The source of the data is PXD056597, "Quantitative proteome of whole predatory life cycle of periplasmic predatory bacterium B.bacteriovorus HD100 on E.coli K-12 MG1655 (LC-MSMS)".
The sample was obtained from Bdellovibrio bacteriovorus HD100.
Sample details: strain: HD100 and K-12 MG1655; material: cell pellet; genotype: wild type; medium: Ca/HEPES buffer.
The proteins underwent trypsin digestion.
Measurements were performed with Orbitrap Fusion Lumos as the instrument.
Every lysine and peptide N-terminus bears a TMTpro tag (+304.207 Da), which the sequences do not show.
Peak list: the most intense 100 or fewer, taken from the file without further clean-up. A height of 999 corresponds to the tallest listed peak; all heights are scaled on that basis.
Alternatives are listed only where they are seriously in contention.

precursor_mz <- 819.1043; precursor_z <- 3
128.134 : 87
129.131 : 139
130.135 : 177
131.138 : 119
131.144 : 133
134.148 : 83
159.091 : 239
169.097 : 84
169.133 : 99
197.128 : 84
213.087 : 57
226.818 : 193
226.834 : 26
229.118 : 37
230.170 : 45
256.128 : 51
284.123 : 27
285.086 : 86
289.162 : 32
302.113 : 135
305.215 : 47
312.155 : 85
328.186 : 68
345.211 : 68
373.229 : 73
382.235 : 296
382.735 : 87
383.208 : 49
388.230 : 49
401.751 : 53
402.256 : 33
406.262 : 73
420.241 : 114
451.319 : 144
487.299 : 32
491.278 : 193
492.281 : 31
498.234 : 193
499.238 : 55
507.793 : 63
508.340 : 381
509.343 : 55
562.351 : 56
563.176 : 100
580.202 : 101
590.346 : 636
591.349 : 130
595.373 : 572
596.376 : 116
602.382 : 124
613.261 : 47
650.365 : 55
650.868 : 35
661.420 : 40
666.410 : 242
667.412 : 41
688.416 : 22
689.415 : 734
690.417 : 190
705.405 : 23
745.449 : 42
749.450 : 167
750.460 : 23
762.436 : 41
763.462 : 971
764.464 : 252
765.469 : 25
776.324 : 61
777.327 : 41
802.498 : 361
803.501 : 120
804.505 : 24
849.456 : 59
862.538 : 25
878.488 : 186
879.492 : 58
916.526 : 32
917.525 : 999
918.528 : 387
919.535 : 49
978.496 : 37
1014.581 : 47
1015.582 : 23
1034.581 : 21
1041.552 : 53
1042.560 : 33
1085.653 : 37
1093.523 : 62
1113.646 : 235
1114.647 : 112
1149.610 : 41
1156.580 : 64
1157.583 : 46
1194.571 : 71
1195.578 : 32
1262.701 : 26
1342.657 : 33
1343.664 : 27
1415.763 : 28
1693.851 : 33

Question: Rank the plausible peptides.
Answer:
* DAVVIDPVWDYDPASGK (confidence 99%)

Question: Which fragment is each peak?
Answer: 917.525 [b6] | 763.462 [y5] | 689.415 [b4] | 590.346 [b3] | 595.373 [y3] | 918.528 [b6 isotope] | 508.340 [y2] | 802.498 [b5] | 382.235 [y5++] | 764.464 [y5 isotope] | 666.410 [y4] | 159.091 [imm W] | 1113.646 [b8] | 498.234 [internal DPVW] | 491.278 [b2] | 690.417 [b4 isotope] | 878.488 [y6] | 130.135 [reporter ion] | 451.319 [y1] | 129.131 [reporter ion] | 302.113 [internal WD] | 131.144 [reporter ion] | 591.349 [b3 isotope] | 803.501 [b5 isotope] | 131.138 [reporter ion] | 596.376 [y3 isotope] | 420.241 [b1] | 1114.647 [b8 isotope] | 580.202 [internal WDYD] | 169.133 [internal PV-CO] | 382.735 [y5++ isotope] | 128.134 [reporter ion] | 312.155 [internal DPV] | 169.097 [internal PA] | 197.128 [internal PV] | 134.148 [reporter ion] | 373.229 [y5-H2O++] | 328.186 [internal VID] | 1156.580 [y8] | 776.324 [internal PVWDYD] | 879.492 [y6 isotope] | 213.087 [internal DP] | 562.351 [a3] | 509.343 [y2 isotope] | 499.238 [internal DPVW isotope] | 1041.552 [y7] | 256.128 [internal PAS] | 383.208 [internal PVW] | 919.535 [b6 2nd isotope] | 305.215 [cleaved tag] | 1014.581 [b7] | 1157.583 [y8 isotope] | 745.449 [y5-H2O] | 777.327 [internal PVWDYD isotope] | 667.412 [y4 isotope] | 661.420 [a4] | 1085.653 [a8] | 229.118 [internal ID] | 1342.657 [y9] | 1042.560 [y7 isotope] | 492.281 [b2 isotope] | 284.123 [internal DPA] | 1343.664 [y9 isotope] | 765.469 [y5 2nd isotope] | 804.505 [b5 2nd isotope] | 1015.582 [b7 isotope]

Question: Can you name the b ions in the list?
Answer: b1, b2, b3, b4, b5, b6, b7 and b8.

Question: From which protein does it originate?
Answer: Metallo-beta-lactamase superfamily protein (Bd1301, Q6MNF6), residues 27 to 43.

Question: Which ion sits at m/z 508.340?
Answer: The ion y2 gives the peak at m/z 508.340; it corresponds to the last 2 residues (GK), charge 1+.

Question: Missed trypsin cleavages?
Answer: The peptide contains none.